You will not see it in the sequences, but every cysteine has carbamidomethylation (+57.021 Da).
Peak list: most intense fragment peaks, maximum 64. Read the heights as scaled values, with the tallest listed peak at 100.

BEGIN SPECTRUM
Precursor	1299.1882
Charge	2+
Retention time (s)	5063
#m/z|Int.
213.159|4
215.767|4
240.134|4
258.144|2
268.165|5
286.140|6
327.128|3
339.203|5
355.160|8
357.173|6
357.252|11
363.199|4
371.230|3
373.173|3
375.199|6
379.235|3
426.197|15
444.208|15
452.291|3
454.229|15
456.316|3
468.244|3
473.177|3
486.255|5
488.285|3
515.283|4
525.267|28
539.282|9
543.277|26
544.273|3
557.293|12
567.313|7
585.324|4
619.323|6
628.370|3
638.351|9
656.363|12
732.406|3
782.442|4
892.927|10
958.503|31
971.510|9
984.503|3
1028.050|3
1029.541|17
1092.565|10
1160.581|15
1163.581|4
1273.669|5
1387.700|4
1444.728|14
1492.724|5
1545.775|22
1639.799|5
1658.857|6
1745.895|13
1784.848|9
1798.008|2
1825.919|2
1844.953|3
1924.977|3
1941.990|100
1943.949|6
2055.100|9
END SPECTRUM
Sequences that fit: {"VADASVIPVSITGNLMAPEIMIAER": 0.99}
Mods: none
Elemental formula: C113H193N29O36S2
Monoisotopic mass: 2596.3604 Da
Backbone bonds with an ion: 19 of 24
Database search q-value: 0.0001
Precursor neutral mass: 2596.362 Da
Annotated peaks:
375.199: y3
488.285: y4
619.323: y5
732.406: y6
958.503: y8
1029.541: y9
1160.581: y10
1273.669: y11
1387.700: y12
1444.728: y13
1545.775: y14
1658.857: y15
1745.895: y16
1844.953: y17
971.510: y18^2
2055.100: y19
1028.050: y19^2
286.140: b3
357.173: b4
444.208: b5
543.277: b6
656.363: b7
1924.977: y18-NH3
426.197: b5-H2O
525.267: b6-H2O
638.351: b7-H2O
258.144: a3
515.283: a6
628.370: a7
213.159: VI internal
371.230: ASVI internal
373.173: DASV internal

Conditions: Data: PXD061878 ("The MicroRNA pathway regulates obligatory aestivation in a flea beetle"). Organism: Psylliodes chrysocephalus. Experimental condition: material: whole body, adult females (pool of 4). Digestion: trypsin. Spectra from Q Exactive, fragmentation method HCD.